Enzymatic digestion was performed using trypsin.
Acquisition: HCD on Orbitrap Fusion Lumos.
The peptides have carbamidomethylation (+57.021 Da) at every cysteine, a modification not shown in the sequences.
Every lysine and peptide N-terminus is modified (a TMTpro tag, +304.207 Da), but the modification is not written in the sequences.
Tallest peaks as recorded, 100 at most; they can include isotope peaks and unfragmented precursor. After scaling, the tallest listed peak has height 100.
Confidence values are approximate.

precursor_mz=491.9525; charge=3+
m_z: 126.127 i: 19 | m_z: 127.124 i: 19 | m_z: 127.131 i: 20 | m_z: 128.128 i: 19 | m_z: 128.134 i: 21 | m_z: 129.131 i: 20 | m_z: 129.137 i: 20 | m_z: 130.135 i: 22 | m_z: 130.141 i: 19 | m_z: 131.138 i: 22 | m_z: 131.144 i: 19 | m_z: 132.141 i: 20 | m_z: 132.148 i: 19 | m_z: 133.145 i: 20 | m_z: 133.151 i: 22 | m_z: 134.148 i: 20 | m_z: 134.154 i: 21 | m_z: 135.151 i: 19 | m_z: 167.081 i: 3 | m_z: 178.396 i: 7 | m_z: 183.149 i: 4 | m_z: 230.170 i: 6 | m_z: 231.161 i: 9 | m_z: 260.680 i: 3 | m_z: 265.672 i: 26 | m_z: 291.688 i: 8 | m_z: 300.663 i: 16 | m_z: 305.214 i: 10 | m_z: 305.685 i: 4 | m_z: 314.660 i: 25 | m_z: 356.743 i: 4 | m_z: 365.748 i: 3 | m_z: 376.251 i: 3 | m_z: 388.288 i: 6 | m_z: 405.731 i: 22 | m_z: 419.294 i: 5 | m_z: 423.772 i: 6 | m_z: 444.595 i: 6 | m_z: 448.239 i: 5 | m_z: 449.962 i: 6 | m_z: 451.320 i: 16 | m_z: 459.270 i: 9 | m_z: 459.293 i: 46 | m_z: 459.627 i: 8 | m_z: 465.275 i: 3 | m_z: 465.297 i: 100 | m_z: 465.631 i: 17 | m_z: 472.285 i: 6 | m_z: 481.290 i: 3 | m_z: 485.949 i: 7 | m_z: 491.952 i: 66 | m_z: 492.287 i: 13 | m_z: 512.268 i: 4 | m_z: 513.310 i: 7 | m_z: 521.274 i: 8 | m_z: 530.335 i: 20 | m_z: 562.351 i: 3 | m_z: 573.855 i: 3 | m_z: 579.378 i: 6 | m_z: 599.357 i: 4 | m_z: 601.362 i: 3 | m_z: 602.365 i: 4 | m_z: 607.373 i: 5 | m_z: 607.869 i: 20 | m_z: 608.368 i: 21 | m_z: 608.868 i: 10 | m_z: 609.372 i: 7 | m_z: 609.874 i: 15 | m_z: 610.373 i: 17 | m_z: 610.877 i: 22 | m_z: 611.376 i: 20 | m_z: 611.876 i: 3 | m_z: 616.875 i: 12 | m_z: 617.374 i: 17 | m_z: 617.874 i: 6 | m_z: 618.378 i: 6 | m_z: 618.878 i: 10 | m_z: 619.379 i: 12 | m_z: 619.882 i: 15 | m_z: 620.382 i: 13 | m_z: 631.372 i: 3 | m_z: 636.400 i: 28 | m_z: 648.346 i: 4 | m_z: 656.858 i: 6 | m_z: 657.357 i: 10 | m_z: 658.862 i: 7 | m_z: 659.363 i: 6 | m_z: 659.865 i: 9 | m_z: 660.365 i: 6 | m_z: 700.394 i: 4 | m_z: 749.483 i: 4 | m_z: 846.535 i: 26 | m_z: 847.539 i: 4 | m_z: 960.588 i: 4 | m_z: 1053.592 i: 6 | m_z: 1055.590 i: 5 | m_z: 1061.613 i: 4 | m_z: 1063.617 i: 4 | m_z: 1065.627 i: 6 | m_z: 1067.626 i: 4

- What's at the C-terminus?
  K, that is, lysine.

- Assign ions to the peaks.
  reporter 126.127; reporter 127.124; reporter 127.131; reporter 128.128; reporter 128.134; reporter 129.131; reporter 129.137; reporter 130.135; reporter 130.141; reporter 131.138; reporter 131.144; reporter 132.141; reporter 132.148; reporter 133.145; reporter 133.151; reporter 134.148; reporter 134.154; reporter 135.151; b1²⁺ 231.161; b2-H3PO4²⁺ 265.672; cleaved tag 305.214; b2²⁺ 314.660; y5²⁺ 423.772; b5²⁺ 448.239; y1 451.320; prec-H3PO4³⁺ 459.293; prec-H3PO4³⁺ 13C 459.627; prec-H2O³⁺ 485.949; prec³⁺ 491.952; prec³⁺ 13C 492.287; b6²⁺ 512.268; b2-H3PO4 530.335; y2-NH3 562.351; y2 579.378; y3 636.400; y4 749.483; y5 846.535; y5 13C 847.539

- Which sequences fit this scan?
  1. RS(ph)PLGQK (99%)

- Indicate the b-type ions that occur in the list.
  b1, b2, b5 and b6.

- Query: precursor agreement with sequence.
  The m/z calculates to 491.9527, so the error is -0.3 ppm.

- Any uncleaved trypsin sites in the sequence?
  The missed-cleavage count is 1, with no cut after R1.

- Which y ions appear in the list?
  y1, y2, y3, y4 and y5.